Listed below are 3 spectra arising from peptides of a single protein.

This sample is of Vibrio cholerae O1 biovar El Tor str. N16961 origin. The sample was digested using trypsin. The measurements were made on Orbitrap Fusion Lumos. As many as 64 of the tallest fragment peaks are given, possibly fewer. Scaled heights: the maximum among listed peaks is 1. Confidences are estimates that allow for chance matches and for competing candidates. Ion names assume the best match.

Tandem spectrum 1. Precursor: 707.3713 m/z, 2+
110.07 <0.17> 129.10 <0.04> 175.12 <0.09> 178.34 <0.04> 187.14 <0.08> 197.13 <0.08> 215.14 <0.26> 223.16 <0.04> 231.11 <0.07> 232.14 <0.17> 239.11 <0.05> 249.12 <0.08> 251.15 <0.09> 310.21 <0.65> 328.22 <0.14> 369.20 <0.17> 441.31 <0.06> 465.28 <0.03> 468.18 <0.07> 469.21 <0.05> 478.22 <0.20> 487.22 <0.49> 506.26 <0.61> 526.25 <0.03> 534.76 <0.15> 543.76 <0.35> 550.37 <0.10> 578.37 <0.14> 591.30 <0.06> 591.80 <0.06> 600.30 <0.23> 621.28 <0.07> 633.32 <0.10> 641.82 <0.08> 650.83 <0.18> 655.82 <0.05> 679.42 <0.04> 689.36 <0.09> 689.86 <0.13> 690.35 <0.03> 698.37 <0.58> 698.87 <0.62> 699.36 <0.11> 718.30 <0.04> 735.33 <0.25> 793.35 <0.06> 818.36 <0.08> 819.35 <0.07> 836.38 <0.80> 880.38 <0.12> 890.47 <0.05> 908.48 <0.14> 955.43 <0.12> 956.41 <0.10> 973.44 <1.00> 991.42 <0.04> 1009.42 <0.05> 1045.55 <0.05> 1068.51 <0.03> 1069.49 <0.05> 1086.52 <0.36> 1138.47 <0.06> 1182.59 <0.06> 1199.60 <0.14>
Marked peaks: 175.12 is y1, 232.14 is y2, 369.20 is y3, 506.26 is y4, 621.28 is y5, 735.33 is y6, 836.38 is y7, 973.44 is y8, 487.22 is y8²⁺, 1086.52 is y9, 543.76 is y9²⁺, 1199.60 is y10, 600.30 is y10²⁺, 650.83 is y11²⁺, 215.14 is b2, 328.22 is b3, 441.31 is b4, 578.37 is b5, 679.42 is b6, 908.48 is b8, 1045.55 is b9, 1182.59 is b10, 718.30 is y6-NH3, 818.36 is y7-H2O, 819.35 is y7-NH3, 955.43 is y8-H2O, 956.41 is y8-NH3, 478.22 is y8-H2O²⁺, 1068.51 is y9-H2O, 1069.49 is y9-NH3, 534.76 is y9-H2O²⁺, 591.30 is y10-H2O²⁺, 641.82 is y11-H2O²⁺, 197.13 is b2-H2O, 310.21 is b3-H2O, 890.47 is b8-H2O, 187.14 is a2, 550.37 is a5, 698.37 is precursor-H2O²⁺, 223.16 is internal LH-CO, 239.11 is internal HT, 251.15 is internal LH, 465.28 is internal TILH, 468.18 is internal HTND, 110.07 is imm(H), 591.80 is y10-H2O²⁺ M+1, 698.87 is precursor-H2O²⁺ M+1
Candidate: LTILHTNDHHGR (prob. 0.99)
Apparently also in the isolation window: EFEESC(+57.02)GGEAATK/2 at m/z 707.79, with 633.32 is y7, 880.38 is y9, 1009.42 is y10, 1138.47 is y11

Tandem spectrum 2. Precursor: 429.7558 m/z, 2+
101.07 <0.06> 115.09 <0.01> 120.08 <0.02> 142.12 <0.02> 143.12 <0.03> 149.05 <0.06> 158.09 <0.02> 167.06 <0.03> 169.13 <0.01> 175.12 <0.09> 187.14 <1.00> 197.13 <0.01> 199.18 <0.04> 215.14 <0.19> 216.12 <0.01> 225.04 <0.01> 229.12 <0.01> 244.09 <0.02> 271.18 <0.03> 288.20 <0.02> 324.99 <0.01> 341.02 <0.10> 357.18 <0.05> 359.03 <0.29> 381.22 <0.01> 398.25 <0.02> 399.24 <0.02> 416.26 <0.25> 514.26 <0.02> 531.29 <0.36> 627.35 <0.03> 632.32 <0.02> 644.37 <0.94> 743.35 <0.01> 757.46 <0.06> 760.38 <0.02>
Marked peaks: 175.12 is y1, 288.20 is y2, 416.26 is y3, 531.29 is y4, 644.37 is y5, 757.46 is y6, 215.14 is b2, 158.09 is y1-NH3, 271.18 is y2-NH3, 398.25 is y3-H2O, 399.24 is y3-NH3, 514.26 is y4-NH3, 627.35 is y5-NH3, 197.13 is b2-H2O, 187.14 is a2, 229.12 is internal ID, 244.09 is internal DQ, 357.18 is internal IDQ, 101.07 is imm(Q)
Candidate: TLIDQLR (prob. 0.99)

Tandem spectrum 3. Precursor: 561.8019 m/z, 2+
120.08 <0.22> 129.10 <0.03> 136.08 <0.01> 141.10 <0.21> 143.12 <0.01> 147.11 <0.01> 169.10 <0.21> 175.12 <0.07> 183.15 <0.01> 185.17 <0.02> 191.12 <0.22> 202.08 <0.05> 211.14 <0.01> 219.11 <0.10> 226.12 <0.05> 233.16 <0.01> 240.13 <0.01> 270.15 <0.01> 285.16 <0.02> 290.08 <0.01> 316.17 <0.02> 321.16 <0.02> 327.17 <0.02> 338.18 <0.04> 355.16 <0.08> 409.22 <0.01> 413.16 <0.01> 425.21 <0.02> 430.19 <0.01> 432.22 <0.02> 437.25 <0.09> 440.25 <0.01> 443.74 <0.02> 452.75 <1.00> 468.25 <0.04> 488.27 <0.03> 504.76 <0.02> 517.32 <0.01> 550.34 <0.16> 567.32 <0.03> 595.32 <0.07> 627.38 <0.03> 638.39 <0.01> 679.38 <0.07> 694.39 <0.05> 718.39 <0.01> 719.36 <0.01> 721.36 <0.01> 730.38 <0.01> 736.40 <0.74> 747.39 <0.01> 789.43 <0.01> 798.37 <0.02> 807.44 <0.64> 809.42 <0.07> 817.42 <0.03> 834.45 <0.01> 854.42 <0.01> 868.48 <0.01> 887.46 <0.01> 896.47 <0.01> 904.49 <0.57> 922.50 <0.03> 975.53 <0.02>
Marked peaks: 175.12 is y1, 338.18 is y2, 437.25 is y3, 550.34 is y4, 679.38 is y5, 736.40 is y6, 807.44 is y7, 904.49 is y8, 452.75 is y8²⁺, 975.53 is y9, 488.27 is y9²⁺, 219.11 is b2, 316.17 is b3, 321.16 is y2-NH3, 718.39 is y6-H2O, 789.43 is y7-H2O, 887.46 is y8-NH3, 443.74 is y8-H2O²⁺, 191.12 is a2, 141.10 is internal AP-CO, 169.10 is internal AP, 226.12 is internal PAG, 240.13 is internal APA, 355.16 is internal PAGE, 468.25 is internal PAGEI, 567.32 is internal PAGEIV, 120.08 is imm(F), 136.08 is imm(Y)
Candidate: FAPAGEIVYR (prob. 0.99)
Apparently also in the isolation window: SNLDVGISYR/2 at m/z 562.29, with 202.08 is b2, 425.21 is y3, 430.19 is b4, 595.32 is y5, 694.39 is y6, 809.42 is y7, 922.50 is y8

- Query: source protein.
  5'-nucleotidase (nutA, Q9KQ30).

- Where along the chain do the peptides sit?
  LTILHTNDHHGR (38-49), TLIDQLR (65-71), FAPAGEIVYR (544-553).

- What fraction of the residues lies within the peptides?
  29/553 residues (5%).